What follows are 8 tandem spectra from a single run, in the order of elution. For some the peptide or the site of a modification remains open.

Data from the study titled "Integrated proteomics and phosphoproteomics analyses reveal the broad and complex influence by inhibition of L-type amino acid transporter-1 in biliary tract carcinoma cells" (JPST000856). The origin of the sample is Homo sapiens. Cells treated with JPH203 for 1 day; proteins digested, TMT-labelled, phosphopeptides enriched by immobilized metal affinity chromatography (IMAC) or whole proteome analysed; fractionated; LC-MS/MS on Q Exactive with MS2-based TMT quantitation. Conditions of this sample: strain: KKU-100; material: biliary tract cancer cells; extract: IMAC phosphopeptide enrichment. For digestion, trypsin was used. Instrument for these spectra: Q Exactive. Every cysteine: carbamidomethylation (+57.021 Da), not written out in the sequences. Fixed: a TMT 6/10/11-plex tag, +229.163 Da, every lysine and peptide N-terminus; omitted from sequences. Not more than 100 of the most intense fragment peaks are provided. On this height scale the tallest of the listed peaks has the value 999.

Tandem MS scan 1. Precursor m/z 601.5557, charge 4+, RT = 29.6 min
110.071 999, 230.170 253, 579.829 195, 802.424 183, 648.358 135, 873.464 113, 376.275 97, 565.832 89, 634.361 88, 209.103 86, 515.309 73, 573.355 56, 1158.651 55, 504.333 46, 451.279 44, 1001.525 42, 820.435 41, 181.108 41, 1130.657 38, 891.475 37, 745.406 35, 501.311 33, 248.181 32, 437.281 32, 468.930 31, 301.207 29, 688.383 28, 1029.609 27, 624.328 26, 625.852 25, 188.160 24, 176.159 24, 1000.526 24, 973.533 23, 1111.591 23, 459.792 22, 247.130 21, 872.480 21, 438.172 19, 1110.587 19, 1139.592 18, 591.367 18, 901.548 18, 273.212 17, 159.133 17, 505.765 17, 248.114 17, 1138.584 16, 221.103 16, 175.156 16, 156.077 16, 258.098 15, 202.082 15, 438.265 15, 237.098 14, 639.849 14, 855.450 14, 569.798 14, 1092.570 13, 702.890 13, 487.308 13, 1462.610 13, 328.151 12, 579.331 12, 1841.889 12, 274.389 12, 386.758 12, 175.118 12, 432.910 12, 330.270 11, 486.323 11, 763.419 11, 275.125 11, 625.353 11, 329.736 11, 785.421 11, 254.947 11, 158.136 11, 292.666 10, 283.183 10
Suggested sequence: AKNEQEHHAGGDS(+79.97)QK, probability 0.99
Modified residues: phosphorylation on S13; Observed mass: 2402.194 Da
Assignments: immonium H 110.071 | int. HA-CO 181.108 | int. HA 209.103 | tag ion 230.170 | int. HH-CO 247.130 | a(1)+ 273.212 | int. HH 275.125 | b(1)+ 301.207 | b(2)++ 329.736 | y(1)+ 376.275 | b(3)++ 386.758 | b(4)++ 451.279 | y(2)-H2O+ 486.323 | y(2)-NH3+ 487.308 | y(2)+ 504.333 | y(8)-H3PO4++ 505.765 | b(5)++ 515.309 | y(3)-H3PO4+ 573.355 | b(6)++ 579.829 | b(7)-NH3++ 639.849 | b(7)++ 648.358 | y(4)-H3PO4+ 688.383 | y(5)-H3PO4+ 745.406 | y(6)-H3PO4+ 802.424 | y(7)-H3PO4+ 873.464 | b(4)+ 901.548 | b(5)+ 1029.609 | a(6)+ 1130.657 | b(6)+ 1158.651

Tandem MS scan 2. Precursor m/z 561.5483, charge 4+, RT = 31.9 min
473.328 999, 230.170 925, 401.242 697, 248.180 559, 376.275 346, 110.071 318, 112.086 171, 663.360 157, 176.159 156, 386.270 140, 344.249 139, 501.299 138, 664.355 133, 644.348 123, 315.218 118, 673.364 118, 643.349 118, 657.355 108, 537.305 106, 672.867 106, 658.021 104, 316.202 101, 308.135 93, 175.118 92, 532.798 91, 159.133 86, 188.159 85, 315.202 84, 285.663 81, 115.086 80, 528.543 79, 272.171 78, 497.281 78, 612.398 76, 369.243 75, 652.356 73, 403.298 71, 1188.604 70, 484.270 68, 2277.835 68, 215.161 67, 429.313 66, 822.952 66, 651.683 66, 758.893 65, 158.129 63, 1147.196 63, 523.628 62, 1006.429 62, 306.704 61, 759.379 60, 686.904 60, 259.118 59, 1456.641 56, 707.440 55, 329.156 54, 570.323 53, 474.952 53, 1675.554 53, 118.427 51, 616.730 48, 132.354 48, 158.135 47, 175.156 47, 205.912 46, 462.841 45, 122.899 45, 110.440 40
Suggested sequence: RDS(+79.97)SGGTKDGDRPK, probability 0.85 / RDSSGGT(+79.97)KDGDRPK, probability 0.05 / RDSS(+79.97)GGTKDGDRPK, probability 0.05
Modified residues: phosphorylation on S3; Observed mass: 2242.164 Da
Assignments (best match): immonium R-NH3 112.086 | tag ion 230.170 | b(3)-H3PO4++ 285.663 | y(3)-NH3++ 306.704 | y(3)++ 315.218 | int. GDR 329.156 | y(1)+ 376.275 | b(1)+ 386.270 | y(5)++ 401.242 | y(2)+ 473.328 | b(2)-NH3+ 484.270 | b(2)+ 501.299 | b(3)-H3PO4+ 570.323 | y(3)-NH3+ 612.398 | b(4)-H3PO4+ 657.355 | b(9)-H3PO4++ 672.867 | b(9)-H3PO4++ isotope 673.364 | b(11)-H3PO4++ 758.893 | y(12)-H3PO4++ 822.952

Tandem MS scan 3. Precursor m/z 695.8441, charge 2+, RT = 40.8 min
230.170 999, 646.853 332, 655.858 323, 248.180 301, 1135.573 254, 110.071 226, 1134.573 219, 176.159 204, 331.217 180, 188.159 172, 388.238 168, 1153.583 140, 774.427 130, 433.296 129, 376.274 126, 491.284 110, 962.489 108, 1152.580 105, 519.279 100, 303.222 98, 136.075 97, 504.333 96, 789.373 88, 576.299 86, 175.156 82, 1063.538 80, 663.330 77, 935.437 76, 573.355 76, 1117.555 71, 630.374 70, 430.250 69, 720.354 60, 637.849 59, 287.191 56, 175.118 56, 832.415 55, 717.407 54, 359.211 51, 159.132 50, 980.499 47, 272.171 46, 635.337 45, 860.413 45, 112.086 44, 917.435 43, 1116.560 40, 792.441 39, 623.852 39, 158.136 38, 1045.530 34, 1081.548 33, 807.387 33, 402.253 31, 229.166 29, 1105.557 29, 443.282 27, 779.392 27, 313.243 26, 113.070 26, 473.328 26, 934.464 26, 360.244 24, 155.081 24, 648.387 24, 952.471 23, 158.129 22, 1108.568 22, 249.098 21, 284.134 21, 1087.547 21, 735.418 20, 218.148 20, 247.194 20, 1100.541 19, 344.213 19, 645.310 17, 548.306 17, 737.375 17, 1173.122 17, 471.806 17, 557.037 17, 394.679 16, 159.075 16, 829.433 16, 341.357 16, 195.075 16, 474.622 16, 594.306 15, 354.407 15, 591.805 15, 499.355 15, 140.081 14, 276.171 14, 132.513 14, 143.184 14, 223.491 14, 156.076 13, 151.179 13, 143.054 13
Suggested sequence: TGMGSGS(+79.97)AGK, probability 0.99
Modified residues: phosphorylation on S7; Observed mass: 1389.674 Da
Assignments: tag ion 230.170 | a(1)+ 303.222 | b(1)+ 331.217 | y(6)-H3PO4++ 359.211 | a(2)+ 360.244 | y(1)+ 376.274 | b(2)+ 388.238 | y(2)+ 433.296 | a(3)+ 491.284 | y(3)+ 504.333 | b(3)+ 519.279 | a(4)+ 548.306 | y(4)-H3PO4+ 573.355 | b(4)+ 576.299 | y(5)-H3PO4+ 630.374 | a(5)+ 635.337 | p-H3PO4++ 646.853 | b(5)+ 663.330 | y(6)-H3PO4+ 717.407 | b(6)+ 720.354 | y(7)-H3PO4+ 774.427 | b(7)-H3PO4+ 789.373 | b(8)-H3PO4+ 860.413 | b(9)-H3PO4+ 917.435 | y(9)-H3PO4+ 962.489

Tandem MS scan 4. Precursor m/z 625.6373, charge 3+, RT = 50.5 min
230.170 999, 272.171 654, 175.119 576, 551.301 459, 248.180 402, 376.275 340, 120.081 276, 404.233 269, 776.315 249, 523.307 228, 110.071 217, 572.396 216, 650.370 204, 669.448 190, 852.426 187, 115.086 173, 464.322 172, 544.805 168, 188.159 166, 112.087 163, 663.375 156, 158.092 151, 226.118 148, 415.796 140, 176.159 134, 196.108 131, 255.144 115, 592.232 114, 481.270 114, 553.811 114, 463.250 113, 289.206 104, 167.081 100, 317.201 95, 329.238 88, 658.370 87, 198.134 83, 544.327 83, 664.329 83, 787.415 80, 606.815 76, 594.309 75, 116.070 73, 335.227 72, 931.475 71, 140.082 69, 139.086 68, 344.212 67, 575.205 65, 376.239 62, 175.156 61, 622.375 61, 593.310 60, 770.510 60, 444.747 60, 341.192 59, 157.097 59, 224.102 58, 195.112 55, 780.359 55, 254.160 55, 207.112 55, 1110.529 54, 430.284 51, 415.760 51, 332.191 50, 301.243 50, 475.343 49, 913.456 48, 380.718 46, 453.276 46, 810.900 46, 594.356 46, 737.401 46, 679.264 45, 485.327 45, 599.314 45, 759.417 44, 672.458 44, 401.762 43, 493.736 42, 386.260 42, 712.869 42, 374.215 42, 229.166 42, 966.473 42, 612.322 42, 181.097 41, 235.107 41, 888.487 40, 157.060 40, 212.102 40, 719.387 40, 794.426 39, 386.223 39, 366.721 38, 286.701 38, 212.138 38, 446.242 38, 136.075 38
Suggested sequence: SSFVSDNSLNRS(+79.97)PR, probability 0.90 / SSFVSDNS(+79.97)LNRSPR, probability 0.10
Modified residues: phosphorylation on S12; Observed mass: 1873.890 Da
Assignments (best match): immonium R-NH3 112.087 | immonium F 120.081 | y(1)-NH3+ 158.092 | y(1)+ 175.119 | tag ion 230.170 | y(2)-H2O+ 254.160 | y(2)-NH3+ 255.144 | y(2)+ 272.171 | a(1)+ 289.206 | b(1)+ 317.201 | y(3)-H3PO4+ 341.192 | a(2)+ 376.239 | b(2)-H2O+ 386.223 | b(2)+ 404.233 | y(8)-H3PO4++ 463.250 | a(3)+ 523.307 | b(3)+ 551.301 | a(4)+ 622.375 | b(4)+ 650.370 | b(5)-H2O+ 719.387 | b(5)+ 737.401 | b(6)+ 852.426 | b(7)+ 966.473

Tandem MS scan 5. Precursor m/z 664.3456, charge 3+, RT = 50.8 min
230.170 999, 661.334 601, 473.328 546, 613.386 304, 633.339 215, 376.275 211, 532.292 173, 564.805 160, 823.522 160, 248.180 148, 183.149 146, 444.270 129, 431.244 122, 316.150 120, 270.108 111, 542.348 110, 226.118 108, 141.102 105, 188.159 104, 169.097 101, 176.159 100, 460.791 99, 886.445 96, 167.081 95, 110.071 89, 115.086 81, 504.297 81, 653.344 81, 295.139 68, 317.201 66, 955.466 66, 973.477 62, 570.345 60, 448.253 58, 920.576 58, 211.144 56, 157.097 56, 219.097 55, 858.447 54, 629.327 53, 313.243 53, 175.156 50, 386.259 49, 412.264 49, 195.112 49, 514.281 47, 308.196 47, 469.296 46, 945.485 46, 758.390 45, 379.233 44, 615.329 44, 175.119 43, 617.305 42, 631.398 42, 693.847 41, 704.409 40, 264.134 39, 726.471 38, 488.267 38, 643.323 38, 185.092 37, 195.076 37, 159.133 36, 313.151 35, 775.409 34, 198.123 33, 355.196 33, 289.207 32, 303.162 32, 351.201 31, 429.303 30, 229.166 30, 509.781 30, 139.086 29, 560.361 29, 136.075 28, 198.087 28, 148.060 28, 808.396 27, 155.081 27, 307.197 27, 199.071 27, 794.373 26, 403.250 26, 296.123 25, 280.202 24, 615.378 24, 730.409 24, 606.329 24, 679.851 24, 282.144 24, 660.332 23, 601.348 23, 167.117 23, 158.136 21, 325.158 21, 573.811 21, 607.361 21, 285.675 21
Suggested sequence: SNTEPQSPPIAS(+79.97)PK, probability 0.99
Modified residues: phosphorylation on S12; Observed mass: 1990.015 Da
Assignments: tag ion 230.170 | int. SPP-H2O 264.134 | int. SPP 282.144 | a(1)+ 289.207 | int. PQS-H2O 295.139 | y(4)-H3PO4++ 307.197 | int. PPI 308.196 | int. PQS 313.151 | b(1)+ 317.201 | y(1)+ 376.275 | int. PPIA 379.233 | a(2)+ 403.250 | y(6)-H3PO4++ 412.264 | b(2)+ 431.244 | y(7)-H3PO4++ 460.791 | y(2)+ 473.328 | a(3)+ 504.297 | y(7)++ 509.781 | b(3)-H2O+ 514.281 | b(3)+ 532.292 | y(3)-H3PO4+ 542.348 | y(4)-H3PO4+ 613.386 | a(4)+ 633.339 | b(4)-H2O+ 643.323 | b(4)+ 661.334 | y(5)-H3PO4+ 726.471 | b(5)+ 758.390 | y(6)-H3PO4+ 823.522 | a(6)+ 858.447 | b(6)+ 886.445 | y(7)-H3PO4+ 920.576 | a(7)+ 945.485 | b(7)-H2O+ 955.466 | b(7)+ 973.477

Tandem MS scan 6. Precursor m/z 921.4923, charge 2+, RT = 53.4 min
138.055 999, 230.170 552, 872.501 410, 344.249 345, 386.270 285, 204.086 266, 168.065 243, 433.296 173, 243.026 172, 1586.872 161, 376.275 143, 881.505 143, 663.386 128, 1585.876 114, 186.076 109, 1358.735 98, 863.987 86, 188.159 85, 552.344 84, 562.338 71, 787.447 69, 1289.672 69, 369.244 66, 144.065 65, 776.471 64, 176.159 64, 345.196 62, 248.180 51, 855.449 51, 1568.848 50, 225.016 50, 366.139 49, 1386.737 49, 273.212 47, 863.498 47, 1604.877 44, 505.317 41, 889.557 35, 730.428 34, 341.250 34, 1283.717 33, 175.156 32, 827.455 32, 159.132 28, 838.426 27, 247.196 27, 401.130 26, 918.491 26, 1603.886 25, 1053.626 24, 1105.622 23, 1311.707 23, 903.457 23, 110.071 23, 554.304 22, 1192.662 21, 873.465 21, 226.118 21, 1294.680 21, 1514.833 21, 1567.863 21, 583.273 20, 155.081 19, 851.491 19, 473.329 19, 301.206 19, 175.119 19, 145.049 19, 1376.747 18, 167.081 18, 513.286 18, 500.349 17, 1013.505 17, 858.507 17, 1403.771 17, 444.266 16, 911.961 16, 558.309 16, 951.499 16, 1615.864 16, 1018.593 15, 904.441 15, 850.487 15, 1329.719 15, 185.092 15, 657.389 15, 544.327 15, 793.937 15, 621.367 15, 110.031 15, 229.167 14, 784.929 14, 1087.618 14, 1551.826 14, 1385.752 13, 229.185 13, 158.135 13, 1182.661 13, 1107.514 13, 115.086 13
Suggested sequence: RPS(+79.97)SSEIITEGK, probability 0.75 / RPSSS(+79.97)EIITEGK, probability 0.20
Observed mass: 1840.970 Da
Assignments (best match): tag ion 230.170 | y(1)+ 376.275 | b(1)+ 386.270 | y(2)+ 433.296 | y(3)-H2O+ 544.327 | b(3)-H3PO4+ 552.344 | y(3)+ 562.338 | y(4)+ 663.386 | y(5)+ 776.471 | b(6)-H3PO4+ 855.449 | p-H3PO4++ 872.501 | y(6)+ 889.557 | y(7)+ 1018.593 | y(8)-H2O+ 1087.618 | y(8)+ 1105.622 | b(9)-H3PO4+ 1182.661 | y(9)+ 1192.662 | b(10)-H3PO4+ 1311.707 | y(11)-H3PO4+ 1358.735

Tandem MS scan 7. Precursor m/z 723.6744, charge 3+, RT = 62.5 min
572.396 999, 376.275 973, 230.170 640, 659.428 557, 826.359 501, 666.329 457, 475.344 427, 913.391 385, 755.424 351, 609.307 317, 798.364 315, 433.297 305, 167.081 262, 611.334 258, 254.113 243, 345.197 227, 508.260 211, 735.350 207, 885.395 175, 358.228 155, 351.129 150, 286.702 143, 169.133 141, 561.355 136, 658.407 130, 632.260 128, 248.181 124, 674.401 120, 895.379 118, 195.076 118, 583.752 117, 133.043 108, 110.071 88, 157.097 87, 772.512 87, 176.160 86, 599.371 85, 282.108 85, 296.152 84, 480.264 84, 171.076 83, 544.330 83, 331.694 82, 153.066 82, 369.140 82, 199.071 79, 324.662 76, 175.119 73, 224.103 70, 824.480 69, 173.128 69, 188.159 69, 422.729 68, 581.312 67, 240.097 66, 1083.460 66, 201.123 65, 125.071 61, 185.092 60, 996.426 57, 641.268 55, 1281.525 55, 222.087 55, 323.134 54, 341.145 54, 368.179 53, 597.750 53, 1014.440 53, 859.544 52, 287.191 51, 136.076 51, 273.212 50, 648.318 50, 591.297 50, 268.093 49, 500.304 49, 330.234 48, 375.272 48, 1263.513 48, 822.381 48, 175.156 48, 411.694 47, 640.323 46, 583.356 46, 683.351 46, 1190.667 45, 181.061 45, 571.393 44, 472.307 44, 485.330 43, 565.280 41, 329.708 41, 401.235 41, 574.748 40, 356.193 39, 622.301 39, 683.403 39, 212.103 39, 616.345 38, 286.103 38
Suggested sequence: DYTGCSTS(+79.97)ESLSPVK, probability 0.85 / DYTGCSTSES(+79.97)LSPVK, probability 0.10
Modified residues: phosphorylation on S8; Observed mass: 2168.001 Da
Assignments (best match): immonium C(cam) 133.043 | immonium Y 136.076 | int. SP-CO 157.097 | int. SP-H2O 167.081 | int. SL-CO 173.128 | int. SP 185.092 | int. SL 201.123 | tag ion 230.170 | y(3)++ 286.702 | b(1)+ 345.197 | y(1)+ 376.275 | y(2)+ 475.344 | a(2)+ 480.264 | b(2)+ 508.260 | y(3)+ 572.396 | a(3)+ 581.312 | b(3)-H2O+ 591.297 | b(3)+ 609.307 | b(4)-H2O+ 648.318 | y(4)+ 659.428 | b(4)+ 666.329 | y(5)+ 772.512 | a(5)+ 798.364 | y(13)-H2O++ 822.381 | b(5)+ 826.359 | y(6)+ 859.544 | a(6)+ 885.395 | b(6)-H2O+ 895.379 | b(6)+ 913.391 | b(7)-H2O+ 996.426 | b(7)+ 1014.440 | b(8)-H3PO4+ 1083.460

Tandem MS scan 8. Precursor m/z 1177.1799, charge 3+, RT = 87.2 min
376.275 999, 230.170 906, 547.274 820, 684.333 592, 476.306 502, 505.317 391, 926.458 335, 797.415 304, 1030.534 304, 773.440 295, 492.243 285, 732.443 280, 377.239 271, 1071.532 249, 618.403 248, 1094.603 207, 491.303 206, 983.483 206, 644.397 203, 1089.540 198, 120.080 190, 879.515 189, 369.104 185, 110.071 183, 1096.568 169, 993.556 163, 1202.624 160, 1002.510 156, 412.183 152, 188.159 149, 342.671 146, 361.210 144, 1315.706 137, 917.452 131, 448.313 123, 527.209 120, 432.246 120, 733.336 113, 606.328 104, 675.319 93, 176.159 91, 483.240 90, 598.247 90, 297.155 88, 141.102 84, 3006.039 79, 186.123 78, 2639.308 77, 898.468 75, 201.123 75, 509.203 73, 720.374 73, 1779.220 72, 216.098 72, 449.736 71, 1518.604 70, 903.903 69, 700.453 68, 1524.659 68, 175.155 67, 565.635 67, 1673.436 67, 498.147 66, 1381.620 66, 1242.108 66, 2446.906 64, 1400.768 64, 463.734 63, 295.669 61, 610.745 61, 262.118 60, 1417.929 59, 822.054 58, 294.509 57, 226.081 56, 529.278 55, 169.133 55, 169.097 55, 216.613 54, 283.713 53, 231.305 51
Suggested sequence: MADHLEGLSSDDEETS(+79.97)T(+79.97)DITNFNLEK, probability 0.15 / MADHLEGLS(+79.97)S(+79.97)DDEETSTDITNFNLEK, probability 0.15 / MADHLEGLSS(+79.97)DDEETS(+79.97)TDITNFNLEK, probability 0.10 / MADHLEGLSS(+79.97)DDEETST(+79.97)DITNFNLEK, probability 0.10
Observed mass: 3528.518 Da
Assignments (best match): immonium H 110.071 | immonium F 120.080 | int. LS 201.123 | int. TN 216.098 | tag ion 230.170 | int. NF 262.118 | b(4)++ 342.671 | b(1)+ 361.210 | y(1)+ 376.275 | b(2)+ 432.246 | b(6)++ 463.734 | b(7)-H2O++ 483.240 | b(7)++ 492.243 | y(2)+ 505.317 | b(3)+ 547.274 | y(3)+ 618.403 | b(4)+ 684.333 | y(4)+ 732.443 | b(5)+ 797.415 | y(5)+ 879.515 | a(6)+ 898.468 | b(6)+ 926.458 | b(7)+ 983.483 | y(6)+ 993.556 | y(7)+ 1094.603 | b(8)+ 1096.568